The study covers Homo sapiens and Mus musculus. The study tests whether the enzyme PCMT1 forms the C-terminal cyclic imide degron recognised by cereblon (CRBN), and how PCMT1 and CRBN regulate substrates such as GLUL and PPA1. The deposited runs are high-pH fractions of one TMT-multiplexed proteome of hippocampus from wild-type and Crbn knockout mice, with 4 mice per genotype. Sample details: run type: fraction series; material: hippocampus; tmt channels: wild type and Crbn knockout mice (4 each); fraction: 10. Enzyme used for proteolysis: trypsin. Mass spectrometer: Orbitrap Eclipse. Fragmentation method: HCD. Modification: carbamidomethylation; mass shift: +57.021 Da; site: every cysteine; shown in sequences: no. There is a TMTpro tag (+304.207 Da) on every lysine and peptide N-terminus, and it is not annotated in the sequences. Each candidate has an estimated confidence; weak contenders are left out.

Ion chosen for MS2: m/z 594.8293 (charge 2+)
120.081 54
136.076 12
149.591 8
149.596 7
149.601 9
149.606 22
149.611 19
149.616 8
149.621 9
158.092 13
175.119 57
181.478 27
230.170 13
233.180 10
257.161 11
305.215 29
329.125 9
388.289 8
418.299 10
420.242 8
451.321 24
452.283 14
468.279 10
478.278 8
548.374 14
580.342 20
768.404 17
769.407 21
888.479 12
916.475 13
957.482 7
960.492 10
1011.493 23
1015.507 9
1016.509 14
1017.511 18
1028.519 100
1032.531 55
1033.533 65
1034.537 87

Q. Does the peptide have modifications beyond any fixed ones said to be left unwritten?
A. No modification to report.

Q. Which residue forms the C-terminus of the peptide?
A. Arginine (R)

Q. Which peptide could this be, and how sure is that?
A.
- FQMGFVR: high

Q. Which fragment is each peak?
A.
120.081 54 imm F
136.076 12 unknown
149.591 8 unknown
149.596 7 unknown
149.601 9 unknown
149.606 22 unknown
149.611 19 unknown
149.616 8 unknown
149.621 9 unknown
158.092 13 y1-NH3
175.119 57 y1
181.478 27 unknown
230.170 13 unknown
233.180 10 unknown
257.161 11 y2-NH3
305.215 29 cleaved tag
329.125 9 unknown
388.289 8 unknown
418.299 10 unknown
420.242 8 unknown
451.321 24 unknown
452.283 14 b1
468.279 10 unknown
478.278 8 y4
548.374 14 unknown
580.342 20 b2
768.404 17 b4
769.407 21 unknown
888.479 12 unknown
916.475 13 unknown
957.482 7 unknown
960.492 10 unknown
1011.493 23 unknown
1015.507 9 unknown
1016.509 14 unknown
1017.511 18 unknown
1028.519 100 unknown
1032.531 55 unknown
1033.533 65 unknown
1034.537 87 unknown

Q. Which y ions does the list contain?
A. y1 and y4.